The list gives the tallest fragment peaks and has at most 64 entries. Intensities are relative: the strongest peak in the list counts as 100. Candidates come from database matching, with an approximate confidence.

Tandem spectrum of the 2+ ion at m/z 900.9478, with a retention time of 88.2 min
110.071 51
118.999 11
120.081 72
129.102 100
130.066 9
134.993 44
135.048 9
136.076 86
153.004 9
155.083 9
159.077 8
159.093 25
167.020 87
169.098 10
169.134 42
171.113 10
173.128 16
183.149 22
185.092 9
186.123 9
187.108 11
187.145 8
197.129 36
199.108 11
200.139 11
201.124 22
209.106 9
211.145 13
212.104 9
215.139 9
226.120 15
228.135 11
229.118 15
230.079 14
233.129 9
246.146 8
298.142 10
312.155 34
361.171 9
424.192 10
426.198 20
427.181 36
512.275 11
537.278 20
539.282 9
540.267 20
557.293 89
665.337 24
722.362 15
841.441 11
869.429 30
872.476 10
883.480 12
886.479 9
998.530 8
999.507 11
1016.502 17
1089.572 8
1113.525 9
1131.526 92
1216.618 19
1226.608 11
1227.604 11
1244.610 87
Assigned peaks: y2 at 246.15; y3 at 361.17; y5 at 557.29; b2 at 209.11; b4 at 424.19; b5 at 537.28; b6 at 665.34; b7 at 722.36; b8 at 869.43; b9 at 1016.50; b10 at 1131.53; b11 at 1244.61; y2-H2O at 228.14; y2-NH3 at 229.12; y5-H2O at 539.28; y5-NH3 at 540.27; b10-H2O at 1113.53; b11-H2O at 1226.61; a11 at 1216.62; int. AS at 159.08; int. PV-CO at 169.13; int. IP-CO at 183.15; int. PV at 197.13; int. IP at 211.15; int. DN at 230.08; int. PVD at 312.16; int. PVDN at 426.20; Imm-H at 110.07; Imm-F at 120.08; b11-H2O isotope at 1227.60
Plausible peptides:
#1 HASQIQGFFDIPVDNL 99%
Molecular formula: C82H121N21O25
Calculated monoisotopic mass: 1799.8842 Da
Mass error: -1.8 ppm
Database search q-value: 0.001
Neutral mass: 1799.881 Da

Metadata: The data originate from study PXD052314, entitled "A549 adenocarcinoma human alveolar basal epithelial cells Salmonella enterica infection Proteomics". The study's record names Escherichia coli and Homo sapiens. Note that the peptides were measured with no protease digestion. Fragment spectra were generated by HCD and measured on Orbitrap Exploris 480.